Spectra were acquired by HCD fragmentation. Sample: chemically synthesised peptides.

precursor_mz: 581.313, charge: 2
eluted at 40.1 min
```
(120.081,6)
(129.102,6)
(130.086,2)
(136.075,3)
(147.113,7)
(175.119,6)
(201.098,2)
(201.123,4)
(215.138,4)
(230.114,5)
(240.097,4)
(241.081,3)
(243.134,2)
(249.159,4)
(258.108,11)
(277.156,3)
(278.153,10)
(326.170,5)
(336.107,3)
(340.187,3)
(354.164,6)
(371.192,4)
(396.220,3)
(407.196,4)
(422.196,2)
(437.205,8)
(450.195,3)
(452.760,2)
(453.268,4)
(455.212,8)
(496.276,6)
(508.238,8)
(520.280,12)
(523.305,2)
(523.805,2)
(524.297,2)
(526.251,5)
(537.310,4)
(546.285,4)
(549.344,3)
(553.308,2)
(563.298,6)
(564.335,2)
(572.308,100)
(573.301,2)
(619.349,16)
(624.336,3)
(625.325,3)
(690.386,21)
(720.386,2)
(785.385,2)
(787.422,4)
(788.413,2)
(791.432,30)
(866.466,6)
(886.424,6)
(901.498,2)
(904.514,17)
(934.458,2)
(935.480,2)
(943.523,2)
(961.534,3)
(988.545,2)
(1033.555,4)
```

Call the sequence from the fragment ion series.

Precursor at m/z 581.313 and 2+, hence neutral mass 1160.611 Da.

y series, reading in from the C-terminus, initial value water plus a proton (19.018):
y1 147.113: +128.095 = K
y2 278.153: +131.040 = M
y3 407.196: +129.043 = E
y4 520.280: +113.084 = L/I
y5 619.349: +99.069 = V
y6 690.386: +71.037 = A
y7 791.432: +101.046 = T
y8 904.514: +113.082 = L/I
y9 1033.555: +129.041 = E
Step from the final y ion to the whole peptide (MH+): 128.06 = Q

Take a proton (1.007) as the start and read the b series from the N-terminus:
b2 258.108: +257.101 = a gap, perhaps A + W, or C(+57.02) + P, or E + Q
b3 371.192: +113.084 = L/I

The matched sequence, QEITAVLEMK, has a theoretical mass of 1160.611 Da. The steps do not tell L from I, so the letters chosen there are not shown by the ladders.

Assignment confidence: very strong
Peak annotations:
m/z 129.102: y1-H2O
m/z 130.086: y1-NH3
m/z 147.113: y1
m/z 215.138: internal IT
m/z 230.114: a2
m/z 240.097: b2-H2O
m/z 241.081: b2-NH3
m/z 243.134: internal EI
m/z 258.108: b2
m/z 278.153: y2
m/z 354.164: b3-NH3
m/z 371.192: b3
m/z 396.220: y7++
m/z 407.196: y3
m/z 452.760: y8++
m/z 455.212: b4-NH3
m/z 520.280: y4
m/z 526.251: b5-NH3
m/z 572.308: parent-H2O++
m/z 619.349: y5
m/z 624.336: b6-H2O
m/z 625.325: b6-NH3
m/z 690.386: y6
m/z 791.432: y7
m/z 866.466: b8-H2O
m/z 904.514: y8
m/z 1033.555: y9